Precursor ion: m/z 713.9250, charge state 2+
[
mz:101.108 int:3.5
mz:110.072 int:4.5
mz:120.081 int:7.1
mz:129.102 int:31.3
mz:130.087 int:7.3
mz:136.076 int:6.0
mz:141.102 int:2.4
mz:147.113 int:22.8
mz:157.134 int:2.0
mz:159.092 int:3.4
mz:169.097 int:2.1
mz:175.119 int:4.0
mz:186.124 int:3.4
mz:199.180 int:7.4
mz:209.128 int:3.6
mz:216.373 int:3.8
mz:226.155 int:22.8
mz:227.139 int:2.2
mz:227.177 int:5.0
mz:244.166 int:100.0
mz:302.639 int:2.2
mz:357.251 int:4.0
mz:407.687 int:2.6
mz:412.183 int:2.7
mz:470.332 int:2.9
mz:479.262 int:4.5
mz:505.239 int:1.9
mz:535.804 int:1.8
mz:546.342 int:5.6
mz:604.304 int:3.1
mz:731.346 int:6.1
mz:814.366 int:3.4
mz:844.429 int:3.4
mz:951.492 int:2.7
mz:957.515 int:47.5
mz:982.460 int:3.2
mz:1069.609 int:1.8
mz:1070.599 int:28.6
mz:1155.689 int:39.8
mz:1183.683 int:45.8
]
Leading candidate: ILYRPQADLLPK, probability 99%
PTMs: none; Calculated mass: 1425.8344 Da; Precursor error: +0.7 ppm; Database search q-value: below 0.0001; Protein's organism: Echinococcus multilocularis; Residues whose order the peaks leave open: Y3-R4, P5-D8
Identified fragments: [(101.108, "imm. K"), (129.102, "y1-H2O"), (130.087, "y1-NH3"), (136.076, "imm. Y"), (147.113, "y1"), (199.180, "a2"), (226.155, "y2-H2O"), (227.139, "y2-NH3"), (227.177, "b2"), (244.166, "y2"), (357.251, "y3"), (412.183, "int. PQAD"), (470.332, "y4"), (479.262, "b8++"), (535.804, "b9++"), (546.342, "b4"), (957.515, "b8"), (1070.599, "b9"), (1155.689, "a10"), (1183.683, "b10")]

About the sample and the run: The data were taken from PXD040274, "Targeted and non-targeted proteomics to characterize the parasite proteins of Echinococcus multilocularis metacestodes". Sample species: Echinococcus multilocularis. The sample: material: metacestode vesicle tissue; method: nanoLC C18, Q Exactive, data-dependent label-free. Cleaved with trypsin. MS2 fragmentation method: HCD.